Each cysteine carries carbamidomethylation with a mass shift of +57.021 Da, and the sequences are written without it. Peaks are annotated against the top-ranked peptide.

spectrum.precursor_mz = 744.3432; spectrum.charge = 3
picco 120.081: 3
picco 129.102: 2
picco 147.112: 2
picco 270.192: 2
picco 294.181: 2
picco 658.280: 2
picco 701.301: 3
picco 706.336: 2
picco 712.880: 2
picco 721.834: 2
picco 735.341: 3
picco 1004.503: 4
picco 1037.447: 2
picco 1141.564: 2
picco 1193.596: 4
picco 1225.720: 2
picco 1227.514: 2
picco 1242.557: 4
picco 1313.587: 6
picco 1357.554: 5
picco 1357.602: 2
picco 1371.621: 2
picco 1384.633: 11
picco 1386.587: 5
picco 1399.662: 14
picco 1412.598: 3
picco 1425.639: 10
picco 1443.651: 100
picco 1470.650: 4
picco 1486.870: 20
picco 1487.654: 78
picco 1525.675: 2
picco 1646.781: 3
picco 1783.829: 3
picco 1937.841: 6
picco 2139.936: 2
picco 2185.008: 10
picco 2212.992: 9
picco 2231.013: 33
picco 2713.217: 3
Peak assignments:
y1 +K 147.11
y2 +F 294.18
y6 706.34
y10 1004.50
y11 +H 1141.56
y15 1646.78
y16 +H 1783.83
b10 1227.51
b13 +GGA 1412.60
b14 +L 1525.68
b18 1937.84
y1-H2O 129.10
precursor 2231.01
immonium F 120.08
Likeliest peptide: AS(fo)FNHFDKDHGGALGPEEFK, very low; (fo)-ASFNHFDKDHGGALGPEEFK, very low
Too few site-determining ions to place the modification firmly.

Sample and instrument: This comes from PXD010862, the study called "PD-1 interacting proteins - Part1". This sample is of Mus musculus origin. Conditions of this sample: material: CD4+ effector T cells; extract: Strep-Tactin affinity purification of PD-1 complexes. The digest was prepared with trypsin. Which instrument? Orbitrap Fusion Lumos. Note that fragments of known charge are reported as if singly charged.